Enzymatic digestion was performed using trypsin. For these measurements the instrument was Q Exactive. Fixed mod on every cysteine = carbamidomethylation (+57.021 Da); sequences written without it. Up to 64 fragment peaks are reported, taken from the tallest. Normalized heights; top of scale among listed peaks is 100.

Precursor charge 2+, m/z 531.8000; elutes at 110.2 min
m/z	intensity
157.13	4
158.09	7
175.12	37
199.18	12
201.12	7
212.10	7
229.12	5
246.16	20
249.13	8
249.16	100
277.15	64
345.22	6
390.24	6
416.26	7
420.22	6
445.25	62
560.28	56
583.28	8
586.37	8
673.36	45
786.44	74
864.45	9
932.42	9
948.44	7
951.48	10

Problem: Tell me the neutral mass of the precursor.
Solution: 1061.585 Da, i.e. (m/z − 1.00728) × 2.

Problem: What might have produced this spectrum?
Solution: LYLIDGGGVR (0.99)

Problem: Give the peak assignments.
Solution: 158.09 -> y1-NH3, 175.12 -> y1, 201.12 -> internal ID-CO, 229.12 -> internal ID, 249.16 -> a2, 277.15 -> b2, 390.24 -> b3, 445.25 -> y5, 560.28 -> y6, 673.36 -> y7, 786.44 -> y8

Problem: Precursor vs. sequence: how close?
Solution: The error is -1.4 ppm relative to the theoretical m/z of 531.8007.

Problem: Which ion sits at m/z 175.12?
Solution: The ion at m/z 175.12 is y1, corresponding to the last residue (R), charge 1+.

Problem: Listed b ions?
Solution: b2 and b3.

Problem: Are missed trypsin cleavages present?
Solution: Zero missed sites.